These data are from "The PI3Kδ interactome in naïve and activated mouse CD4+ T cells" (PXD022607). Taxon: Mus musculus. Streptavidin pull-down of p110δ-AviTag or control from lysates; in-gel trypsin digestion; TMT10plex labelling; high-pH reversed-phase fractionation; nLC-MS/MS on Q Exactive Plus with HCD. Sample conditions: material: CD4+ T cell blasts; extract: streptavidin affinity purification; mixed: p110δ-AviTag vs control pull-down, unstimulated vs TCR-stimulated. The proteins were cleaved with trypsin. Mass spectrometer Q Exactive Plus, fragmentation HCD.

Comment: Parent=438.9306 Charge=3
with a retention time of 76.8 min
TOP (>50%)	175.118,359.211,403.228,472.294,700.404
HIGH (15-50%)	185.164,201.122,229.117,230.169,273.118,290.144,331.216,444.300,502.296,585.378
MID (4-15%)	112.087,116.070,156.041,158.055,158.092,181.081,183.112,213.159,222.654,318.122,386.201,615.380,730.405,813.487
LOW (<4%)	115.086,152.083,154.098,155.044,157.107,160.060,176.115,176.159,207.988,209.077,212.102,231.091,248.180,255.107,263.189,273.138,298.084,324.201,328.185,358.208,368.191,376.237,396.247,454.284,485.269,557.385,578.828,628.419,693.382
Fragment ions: 112.087 imm R-NH3, 157.107 y1-H2O, 158.092 y1-NH3, 175.118 y1, 185.164 int LV-CO, 201.122 int ID-CO, 213.159 int LV, 229.117 int ID, 230.169 whole tag, 273.118 y2-NH3, 290.144 y2, 328.185 int DLV, 331.216 a1, 359.211 b1, 386.201 y3-NH3, 403.228 y3, 444.300 a2, 454.284 b2-H2O, 472.294 b2, 485.269 y4-NH3, 502.296 y4, 557.385 a3, 585.378 b3, 615.380 y5, 700.404 b4, 730.405 y6, 813.487 b5
Hits:
1) (tmt)-EIIDLVLDR (confidence 99%)
Mods: a TMT 6/10/11-plex tag on the N-terminus; Calculated mass: 1313.7758 Da; Precursor neutral mass: 1313.770 Da; Residues the ladder does not order: none